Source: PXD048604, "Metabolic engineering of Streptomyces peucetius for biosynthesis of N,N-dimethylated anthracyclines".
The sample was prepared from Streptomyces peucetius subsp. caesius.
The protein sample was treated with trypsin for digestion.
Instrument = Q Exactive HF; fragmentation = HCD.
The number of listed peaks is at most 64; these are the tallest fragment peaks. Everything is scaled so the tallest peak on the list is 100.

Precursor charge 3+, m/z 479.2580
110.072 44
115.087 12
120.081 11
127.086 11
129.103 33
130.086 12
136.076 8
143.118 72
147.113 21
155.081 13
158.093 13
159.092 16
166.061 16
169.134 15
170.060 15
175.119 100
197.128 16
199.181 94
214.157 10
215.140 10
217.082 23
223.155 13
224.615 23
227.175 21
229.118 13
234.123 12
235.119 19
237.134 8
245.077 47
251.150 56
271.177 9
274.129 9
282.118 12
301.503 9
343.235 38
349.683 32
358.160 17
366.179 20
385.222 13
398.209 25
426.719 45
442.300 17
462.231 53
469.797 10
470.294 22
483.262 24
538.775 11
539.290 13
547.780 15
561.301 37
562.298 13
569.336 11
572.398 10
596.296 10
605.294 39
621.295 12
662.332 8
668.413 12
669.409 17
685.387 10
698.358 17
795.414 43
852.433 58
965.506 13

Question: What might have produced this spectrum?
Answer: LLDELGPHVTADR
Conf.: 99%

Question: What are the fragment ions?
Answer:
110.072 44 imm(H)
115.087 12 unassigned
120.081 11 unassigned
127.086 11 GP-CO internal
129.103 33 unassigned
130.086 12 unassigned
136.076 8 unassigned
143.118 72 unassigned
147.113 21 unassigned
155.081 13 GP internal
158.093 13 y1-NH3
159.092 16 unassigned
166.061 16 unassigned
169.134 15 unassigned
170.060 15 unassigned
175.119 100 y1
197.128 16 unassigned
199.181 94 a2
214.157 10 unassigned
215.140 10 unassigned
217.082 23 DE-CO internal
223.155 13 unassigned
224.615 23 unassigned
227.175 21 b2
229.118 13 LD internal
234.123 12 unassigned
235.119 19 PH internal
237.134 8 HV internal
245.077 47 DE internal
251.150 56 unassigned
271.177 9 unassigned
274.129 9 unassigned
282.118 12 unassigned
301.503 9 unassigned
343.235 38 unassigned
349.683 32 y6 2+
358.160 17 LDE internal
366.179 20 unassigned
385.222 13 unassigned
398.209 25 y7 2+
426.719 45 y8 2+
442.300 17 unassigned
462.231 53 y4
469.797 10 unassigned
470.294 22 unassigned
483.262 24 y9 2+
538.775 11 y10-H2O 2+
539.290 13 unassigned
547.780 15 y10 2+
561.301 37 y5
562.298 13 unassigned
569.336 11 unassigned
572.398 10 unassigned
596.296 10 y11-H2O 2+
605.294 39 y11 2+
621.295 12 PHVTAD internal
662.332 8 unassigned
668.413 12 unassigned
669.409 17 unassigned
685.387 10 unassigned
698.358 17 y6
795.414 43 y7
852.433 58 y8
965.506 13 unassigned

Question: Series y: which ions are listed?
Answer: y1, y4, y5, y6, y7, y8, y9, y10 and y11.

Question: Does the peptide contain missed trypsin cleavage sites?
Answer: None.

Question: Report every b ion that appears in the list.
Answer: b2.

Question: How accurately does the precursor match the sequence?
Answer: Since the calculated m/z is 479.2562, the error works out to +3.8 ppm.